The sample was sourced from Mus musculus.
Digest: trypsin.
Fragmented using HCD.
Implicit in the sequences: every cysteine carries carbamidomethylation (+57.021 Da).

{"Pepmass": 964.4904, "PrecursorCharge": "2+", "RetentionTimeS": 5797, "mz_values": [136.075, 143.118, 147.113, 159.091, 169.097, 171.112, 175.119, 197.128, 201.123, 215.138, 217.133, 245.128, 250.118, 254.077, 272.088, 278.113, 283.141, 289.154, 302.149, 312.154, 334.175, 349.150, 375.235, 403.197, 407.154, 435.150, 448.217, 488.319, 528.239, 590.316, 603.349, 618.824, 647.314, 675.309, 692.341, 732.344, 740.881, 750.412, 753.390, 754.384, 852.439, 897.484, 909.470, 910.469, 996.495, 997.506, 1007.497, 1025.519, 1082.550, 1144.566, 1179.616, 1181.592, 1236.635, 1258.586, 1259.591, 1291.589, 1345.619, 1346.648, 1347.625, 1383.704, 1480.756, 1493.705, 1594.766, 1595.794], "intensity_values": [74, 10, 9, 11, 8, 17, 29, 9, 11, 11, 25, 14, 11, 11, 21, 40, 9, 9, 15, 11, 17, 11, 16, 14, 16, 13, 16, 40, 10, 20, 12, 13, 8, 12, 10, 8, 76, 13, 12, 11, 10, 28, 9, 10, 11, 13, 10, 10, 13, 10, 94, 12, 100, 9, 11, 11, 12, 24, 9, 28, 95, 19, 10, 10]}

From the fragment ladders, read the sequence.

For precursor m/z 964.4904 and charge 2+: neutral mass 1926.966 Da.

y ions in order from the C-terminus, measured from water plus a proton (19.018):
y1 175.119: +156.101 = R
y3 375.235: +200.116 = a gap that fits L/I + S, or T + V (order open)
y4 488.319: +113.084 = L/I
y5 603.349: +115.030 = D
y6 750.412: +147.063 = F
y7 897.484: +147.072 = F
y9 1082.550: +185.066 = a gap that fits A + N, or G + Q (order open)
y10 1179.616: +97.066 = P
y11 1236.635: +57.019 = G
y12 1383.704: +147.069 = F
y13 1480.756: +97.052 = P
From the end of the y ladder to the whole peptide (MH+): 447.22 = a gap, left open

The b series goes from the N-terminus, and its starting value is a proton (1.007):
b2 171.112: +170.105 = a gap that fits A + V, or G + L/I (order open)
b3 334.175: +163.063 = Y
b4 448.217: +114.042 = N
b6 692.341: +244.124 = a gap that fits F + P, or L/I + M (order open)

So far the sequence reads [gap 170.105]YNPFGP[gap 185.066]FFDL[gap 200.116]R, with masses in place of the unread parts. Read L as L or I.

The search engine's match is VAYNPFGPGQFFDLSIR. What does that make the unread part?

- VA: calculated 170.106, observed 170.105
- GQ: calculated 185.080, observed 185.066
- SI: calculated 200.116, observed 200.116
The whole peptide comes to 1926.963 Da, against 1926.966 measured.

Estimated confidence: firm
Peak identities:
- 175.119: y1
- 375.235: y3
- 488.319: y4
- 603.349: y5
- 750.412: y6
- 897.484: y7
- 1082.550: y9
- 1179.616: y10
- 590.316: y10²⁺
- 1236.635: y11
- 618.824: y11²⁺
- 1383.704: y12
- 1480.756: y13
- 740.881: y13²⁺
- 171.112: b2
- 334.175: b3
- 448.217: b4
- 692.341: b6
- 528.239: b5-NH3
- 675.309: b6-NH3
- 732.344: b7-NH3
- 143.118: a2
- 201.123: internal LS
- 217.133: internal PF-CO
- 245.128: internal PF
- 250.118: internal YN-CO
- 278.113: internal YN
- 283.141: internal PGQ
- 302.149: internal PFG
- 349.150: internal AYN
- 136.075: Y immonium